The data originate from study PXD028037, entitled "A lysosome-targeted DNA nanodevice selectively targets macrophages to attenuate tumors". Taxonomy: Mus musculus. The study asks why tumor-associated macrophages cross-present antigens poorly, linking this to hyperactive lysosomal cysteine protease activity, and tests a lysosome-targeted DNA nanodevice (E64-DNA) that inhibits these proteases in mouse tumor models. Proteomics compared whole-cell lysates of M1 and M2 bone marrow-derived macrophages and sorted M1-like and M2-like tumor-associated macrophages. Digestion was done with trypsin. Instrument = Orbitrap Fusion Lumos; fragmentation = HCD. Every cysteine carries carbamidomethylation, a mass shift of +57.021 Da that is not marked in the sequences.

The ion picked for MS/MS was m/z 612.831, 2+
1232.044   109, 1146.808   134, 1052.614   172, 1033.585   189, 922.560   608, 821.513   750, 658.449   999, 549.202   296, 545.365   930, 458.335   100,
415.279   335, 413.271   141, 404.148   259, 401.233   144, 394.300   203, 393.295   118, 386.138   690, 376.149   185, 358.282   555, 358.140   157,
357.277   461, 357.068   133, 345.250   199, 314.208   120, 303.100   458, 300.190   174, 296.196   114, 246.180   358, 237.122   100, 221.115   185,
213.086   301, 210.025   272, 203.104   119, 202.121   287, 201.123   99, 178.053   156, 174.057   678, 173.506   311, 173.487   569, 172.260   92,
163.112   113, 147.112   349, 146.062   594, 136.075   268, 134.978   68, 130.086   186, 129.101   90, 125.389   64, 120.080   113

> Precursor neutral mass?
In daltons, 1223.647, from (m/z − 1.00728) × 2.

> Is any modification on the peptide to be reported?
Yep: acetylation on the N-terminus.

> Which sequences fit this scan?
[+42.0106]-METYLSLVVK (confidence 99%)

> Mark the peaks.
* 147.11 = y1
* 246.18 = y2
* 345.25 = y3
* 458.34 = y4
* 545.37 = y5
* 658.45 = y6
* 821.51 = y7
* 922.56 = y8
* 174.06 = b1
* 303.10 = b2
* 404.15 = b3
* 129.10 = y1-H2O
* 130.09 = y1-NH3
* 1033.59 = y9-H2O
* 386.14 = b3-H2O
* 549.20 = b4-H2O
* 146.06 = a1
* 376.15 = a3
* 201.12 = int. LS
* 296.20 = int. LSL-H2O
* 300.19 = int. SLV
* 314.21 = int. LSL
* 136.08 = imm(Y)